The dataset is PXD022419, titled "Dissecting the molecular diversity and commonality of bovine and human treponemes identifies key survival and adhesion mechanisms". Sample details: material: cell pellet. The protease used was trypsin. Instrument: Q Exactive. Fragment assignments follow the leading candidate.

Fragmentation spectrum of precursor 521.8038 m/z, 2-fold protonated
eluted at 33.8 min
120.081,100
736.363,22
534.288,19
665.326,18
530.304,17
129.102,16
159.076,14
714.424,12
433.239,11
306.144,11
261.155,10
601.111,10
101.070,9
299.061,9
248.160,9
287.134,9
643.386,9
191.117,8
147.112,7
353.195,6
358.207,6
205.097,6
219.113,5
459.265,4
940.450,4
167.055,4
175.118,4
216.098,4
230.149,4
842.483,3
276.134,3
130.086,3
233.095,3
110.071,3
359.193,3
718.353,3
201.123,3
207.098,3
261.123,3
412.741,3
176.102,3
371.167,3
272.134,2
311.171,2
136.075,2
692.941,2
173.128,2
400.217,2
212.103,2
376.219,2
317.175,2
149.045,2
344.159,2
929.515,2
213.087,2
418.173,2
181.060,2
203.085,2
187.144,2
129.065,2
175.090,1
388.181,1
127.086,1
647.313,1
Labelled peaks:
Q immonium: 101.070
a2: 173.128
y1: 175.118
b2: 201.123
y2-NH3: 272.134
b3-H2O: 311.171
b4: 400.217
y4: 459.265
y5: 530.304
y6: 643.386
y7: 714.424
y8: 842.483
y9: 929.515
Putative peptide: LSQAIAAVNR, fairly confident
Explained intensity: 16%
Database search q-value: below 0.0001
From protein: Uncharacterized protein (HMPREF9195_00429, A0AA87NTM1)
Looks chimeric with: TGFAMTGQTK (2+, m/z 521.25): y1 147.112, b2 159.076, y2 248.160, b3 306.144, y3 376.219, y4 433.239, y5 534.288, y6 665.326, y7 736.363, y9 940.450